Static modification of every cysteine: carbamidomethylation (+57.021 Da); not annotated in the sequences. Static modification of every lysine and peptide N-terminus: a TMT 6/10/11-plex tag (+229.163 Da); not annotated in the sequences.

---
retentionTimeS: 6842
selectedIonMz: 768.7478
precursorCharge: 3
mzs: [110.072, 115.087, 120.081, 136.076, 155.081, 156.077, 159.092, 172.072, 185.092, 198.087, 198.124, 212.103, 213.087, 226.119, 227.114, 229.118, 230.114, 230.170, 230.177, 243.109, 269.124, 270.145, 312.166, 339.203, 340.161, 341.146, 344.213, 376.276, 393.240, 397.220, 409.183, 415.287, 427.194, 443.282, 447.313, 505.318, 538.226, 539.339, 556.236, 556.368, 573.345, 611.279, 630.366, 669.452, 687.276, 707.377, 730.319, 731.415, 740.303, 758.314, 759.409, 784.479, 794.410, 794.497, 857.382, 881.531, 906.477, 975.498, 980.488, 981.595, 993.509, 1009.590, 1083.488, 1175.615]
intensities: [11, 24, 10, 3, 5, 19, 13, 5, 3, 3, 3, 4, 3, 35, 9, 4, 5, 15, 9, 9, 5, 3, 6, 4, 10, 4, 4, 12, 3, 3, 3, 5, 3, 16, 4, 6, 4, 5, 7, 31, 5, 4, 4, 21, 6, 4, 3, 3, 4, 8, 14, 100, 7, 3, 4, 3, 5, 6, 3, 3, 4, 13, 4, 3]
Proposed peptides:
1. NVLLDPQLVPGGGASEMAVAH | 0.99
Calculated mass: 2303.2147 Da
Backbone bonds with an ion: 11 of 20
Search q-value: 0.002
Protein match: T-complex protein 1 subunit gamma (CCT3, P49368)
Order not shown by the fragments: L8-V9, P10-M17, A18-V19
Annotated peaks:
110.07  Imm-H
155.08  int PG
156.08  y1
172.07  int GGG
185.09  int DP-CO
198.12  int PQ-CO
212.10  int PGG
213.09  int DP
226.12  int PQ
227.11  y2
229.12  int LD
230.17  cleaved tag
243.11  int GGGA
269.12  int PGGG
339.20  int PQL
340.16  int PGGGA
341.15  int DPQ
344.21  b1
397.22  y4
415.29  a2
427.19  int PGGGAS
443.28  b2
539.34  b3-NH3
556.37  b3
669.45  b4
784.48  b5
881.53  b6
981.60  a7
1009.59  b7
1083.49  y12

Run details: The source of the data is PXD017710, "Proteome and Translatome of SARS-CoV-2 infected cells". The analysed material came from Homo sapiens. The sample: run type: fraction series; material: cells; fraction: 4. The proteins underwent trypsin digestion. Instrument: Q Exactive HF (fragmentation by HCD).